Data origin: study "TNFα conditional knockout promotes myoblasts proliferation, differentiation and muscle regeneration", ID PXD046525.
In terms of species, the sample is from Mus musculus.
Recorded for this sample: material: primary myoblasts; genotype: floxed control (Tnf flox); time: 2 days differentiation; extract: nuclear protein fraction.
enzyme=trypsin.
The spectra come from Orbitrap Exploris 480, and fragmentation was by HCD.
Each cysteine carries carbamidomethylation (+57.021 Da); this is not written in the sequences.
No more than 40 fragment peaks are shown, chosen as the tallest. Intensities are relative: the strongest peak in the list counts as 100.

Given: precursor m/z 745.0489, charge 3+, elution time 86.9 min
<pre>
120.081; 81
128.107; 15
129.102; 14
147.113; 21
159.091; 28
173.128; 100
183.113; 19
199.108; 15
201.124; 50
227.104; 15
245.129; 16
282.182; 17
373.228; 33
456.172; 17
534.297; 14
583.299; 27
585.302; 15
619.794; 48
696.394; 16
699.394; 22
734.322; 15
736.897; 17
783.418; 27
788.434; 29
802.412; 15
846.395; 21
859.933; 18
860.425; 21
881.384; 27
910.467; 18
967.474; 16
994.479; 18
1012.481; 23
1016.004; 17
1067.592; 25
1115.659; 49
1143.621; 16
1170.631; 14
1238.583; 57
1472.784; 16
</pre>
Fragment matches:
147.113 y1
1143.621 y9
1472.784 y12
736.897 y12²⁺
802.412 y13²⁺
859.933 y14²⁺
967.474 y16²⁺
201.124 b2
129.102 y1-H2O
183.113 b2-H2O
282.182 b3-H2O
173.128 a2
Proposed sequence: VTVNTN[Deamidated]MTDLNDYLQHILK
Certainty: strong
Runners-up: VTVN[Deamidated]TNMTDLNDYLQHILK [very weak]
Positional isomers that this scan does not fully resolve.
Modifications: deamidation on N6; Theoretical neutral mass: 2232.1096 Da; Intensity explained: 31%; Neutral mass: 2232.125 Da; Stretches of unproven order: V1-T2, N4-T5, T8-L10, N11-L18